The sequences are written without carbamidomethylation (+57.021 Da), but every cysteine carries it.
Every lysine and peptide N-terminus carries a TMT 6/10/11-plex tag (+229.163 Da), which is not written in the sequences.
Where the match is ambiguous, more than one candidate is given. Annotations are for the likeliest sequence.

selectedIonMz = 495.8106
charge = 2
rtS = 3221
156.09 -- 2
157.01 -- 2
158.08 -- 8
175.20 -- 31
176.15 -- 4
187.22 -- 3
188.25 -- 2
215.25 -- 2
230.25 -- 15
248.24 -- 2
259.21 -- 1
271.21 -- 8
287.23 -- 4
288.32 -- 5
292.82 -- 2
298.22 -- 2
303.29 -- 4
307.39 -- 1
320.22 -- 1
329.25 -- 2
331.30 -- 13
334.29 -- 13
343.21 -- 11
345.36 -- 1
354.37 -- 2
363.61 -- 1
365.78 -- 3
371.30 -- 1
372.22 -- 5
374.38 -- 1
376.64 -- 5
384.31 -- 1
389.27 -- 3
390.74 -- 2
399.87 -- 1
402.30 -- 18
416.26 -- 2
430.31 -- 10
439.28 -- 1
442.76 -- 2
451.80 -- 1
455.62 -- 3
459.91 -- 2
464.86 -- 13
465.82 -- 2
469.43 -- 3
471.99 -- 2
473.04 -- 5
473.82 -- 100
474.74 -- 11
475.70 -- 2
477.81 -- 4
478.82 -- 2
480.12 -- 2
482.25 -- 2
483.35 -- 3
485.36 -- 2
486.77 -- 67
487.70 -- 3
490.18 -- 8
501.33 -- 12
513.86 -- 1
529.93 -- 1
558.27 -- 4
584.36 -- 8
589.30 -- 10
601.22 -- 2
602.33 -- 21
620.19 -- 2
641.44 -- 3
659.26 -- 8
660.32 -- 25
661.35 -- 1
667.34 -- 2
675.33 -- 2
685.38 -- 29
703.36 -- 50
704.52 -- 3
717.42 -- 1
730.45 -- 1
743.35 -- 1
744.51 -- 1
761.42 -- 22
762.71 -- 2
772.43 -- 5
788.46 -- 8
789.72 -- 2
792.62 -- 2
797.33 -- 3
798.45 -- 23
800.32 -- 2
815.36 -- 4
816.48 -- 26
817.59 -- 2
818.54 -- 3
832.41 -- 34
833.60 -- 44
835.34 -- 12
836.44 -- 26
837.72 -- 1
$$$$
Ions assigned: [(175.20, "y(1) +R"), (288.32, "y(2) +L"), (389.27, "y(3) +T"), (490.18, "y(4) +T"), (589.30, "y(5) +V"), (660.32, "y(6) +A"), (331.30, "b(1) +T"), (402.30, "b(2) +A"), (501.33, "b(3) +V"), (602.33, "b(4) +T"), (703.36, "b(5) +T"), (816.48, "b(6) +L"), (158.08, "y(1)-NH3"), (271.21, "y(2)-NH3"), (372.22, "y(3)-NH3"), (483.35, "b(3)-H2O"), (584.36, "b(4)-H2O"), (685.38, "b(5)-H2O"), (798.45, "b(6)-H2O"), (303.29, "a(1)"), (788.46, "a(6)"), (486.77, "p-H2O^2"), (661.35, "y(6)+i"), (704.52, "b(5)+i"), (817.59, "b(6)+i")]
Ranked matches:
#1 TAVTTLR (prob. 99%)
Modifications: only the fixed ones
Backbone bonds with an ion: 6 of 6
Source protein: Uncharacterized protein (PAPYR_757, A0ABQ8UYV0)
Species: Paratrimastix pyriformis
Measured neutral mass: 989.607 Da
Order not fixed by the main ion series: none

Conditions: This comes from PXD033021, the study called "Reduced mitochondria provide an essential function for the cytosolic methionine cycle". The origin of the sample is Paratrimastix pyriformis. Conditions of this sample: material: cells; tmt channels: differential centrifugation subcellular fractions (LOPIT). Proteolysis: trypsin. Instrument: Orbitrap Fusion, CID. Fragment tolerance: 0.5 m/z.